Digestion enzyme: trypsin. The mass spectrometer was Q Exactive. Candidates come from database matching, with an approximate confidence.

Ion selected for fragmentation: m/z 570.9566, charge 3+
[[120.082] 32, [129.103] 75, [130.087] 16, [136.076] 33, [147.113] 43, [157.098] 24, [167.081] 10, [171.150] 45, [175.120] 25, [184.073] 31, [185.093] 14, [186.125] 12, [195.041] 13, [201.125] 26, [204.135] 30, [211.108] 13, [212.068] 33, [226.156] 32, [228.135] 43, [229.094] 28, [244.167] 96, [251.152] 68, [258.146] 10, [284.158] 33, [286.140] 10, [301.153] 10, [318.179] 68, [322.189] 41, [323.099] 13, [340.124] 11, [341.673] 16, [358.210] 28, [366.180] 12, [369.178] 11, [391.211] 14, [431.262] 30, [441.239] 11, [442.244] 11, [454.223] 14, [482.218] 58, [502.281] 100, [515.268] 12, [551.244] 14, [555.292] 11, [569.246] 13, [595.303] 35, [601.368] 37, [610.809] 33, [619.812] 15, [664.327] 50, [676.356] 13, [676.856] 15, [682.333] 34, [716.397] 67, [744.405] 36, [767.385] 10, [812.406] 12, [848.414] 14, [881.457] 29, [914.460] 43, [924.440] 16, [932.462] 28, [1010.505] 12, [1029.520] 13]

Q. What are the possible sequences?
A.
1. LHAC[Carbamidomethyl]ISPSEN[Deamidated]GLINGK	very high

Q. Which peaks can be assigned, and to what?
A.
mz,ion
129.103,y1-18
130.087,y1-17
147.113,y1
186.125,y2-18
204.135,y2
251.152,b2
286.140,internal N[Deamidated]GL
301.153,y3-17
318.179,y3
322.189,b3
341.673,b6^2
431.262,y4
454.223,a4
482.218,b4
515.268,y10^2
595.303,b5
601.368,y6
664.327,b6-18
682.333,b6
716.397,y7
848.414,b8-18
914.460,y9-18
932.462,y9
1029.520,y10

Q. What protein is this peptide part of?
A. Protein AIG2 B (AIG2B, Q9MBH2), residues 51 to 66 (shared; other genes: 4).

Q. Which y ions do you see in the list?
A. y1, y2, y3, y4, y6, y7, y9 and y10.